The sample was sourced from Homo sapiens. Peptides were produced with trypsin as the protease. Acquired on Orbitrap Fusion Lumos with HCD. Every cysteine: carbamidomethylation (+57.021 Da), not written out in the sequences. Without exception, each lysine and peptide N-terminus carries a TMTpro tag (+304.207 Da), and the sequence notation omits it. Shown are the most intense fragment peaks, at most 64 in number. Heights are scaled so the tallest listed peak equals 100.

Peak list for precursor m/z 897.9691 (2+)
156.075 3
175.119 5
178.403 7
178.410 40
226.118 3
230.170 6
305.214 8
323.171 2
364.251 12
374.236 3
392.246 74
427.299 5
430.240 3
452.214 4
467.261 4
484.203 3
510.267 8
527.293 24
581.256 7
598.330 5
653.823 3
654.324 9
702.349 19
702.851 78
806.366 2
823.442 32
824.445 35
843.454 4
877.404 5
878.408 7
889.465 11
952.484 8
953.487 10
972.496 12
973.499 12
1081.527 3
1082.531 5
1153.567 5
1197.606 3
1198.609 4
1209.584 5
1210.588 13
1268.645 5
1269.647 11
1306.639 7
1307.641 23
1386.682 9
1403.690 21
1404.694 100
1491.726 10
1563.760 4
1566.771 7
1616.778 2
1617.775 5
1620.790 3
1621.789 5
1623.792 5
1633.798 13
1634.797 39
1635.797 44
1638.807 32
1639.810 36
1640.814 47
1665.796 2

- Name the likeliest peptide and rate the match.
  SPPGAEEPQAPPASR
Conf.: 99%

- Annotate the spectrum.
  - y1+, 175.119
- PGA internal, 226.118
- whole tag, 305.214
- PPGA internal, 323.171
- a1+, 364.251
- b1+, 392.246
- y4+, 430.240
- PPGAE internal, 452.214
- EEPQ internal, 484.203
- y5-NH3+, 510.267
- y5+, 527.293
- PPGAEE internal, 581.256
- y6+, 598.330
- y13++, 653.823
- y14++, 702.349
- y8+, 823.442
- b6+, 843.454
- y9+, 952.484
- b7+, 972.496
- b7+ 13C, 973.499
- y10+, 1081.527
- b9+, 1197.606
- b9+ 13C, 1198.609
- y12+, 1209.584
- b10+, 1268.645
- y13+, 1306.639
- y14+, 1403.690

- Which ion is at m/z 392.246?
  For m/z 392.246, the assignment is b1+: the first residue (S), charge 1+.